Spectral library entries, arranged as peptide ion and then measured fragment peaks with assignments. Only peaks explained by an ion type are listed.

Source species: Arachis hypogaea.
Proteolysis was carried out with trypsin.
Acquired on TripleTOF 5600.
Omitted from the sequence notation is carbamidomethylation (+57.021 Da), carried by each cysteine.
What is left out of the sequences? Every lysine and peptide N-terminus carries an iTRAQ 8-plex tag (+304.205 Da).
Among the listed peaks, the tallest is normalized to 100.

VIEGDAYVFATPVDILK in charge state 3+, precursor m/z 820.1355
136.076 100 imm(Y)
312.153 27 int(PVD)
404.280 75 b1+
451.318 73 y1+
517.366 54 b2+
564.400 30 y2+
677.484 30 y3+
818.447 66 b5+
889.480 58 b6+
988.619 72 y6+
1052.570 88 b7+
Estimated confidence: 99%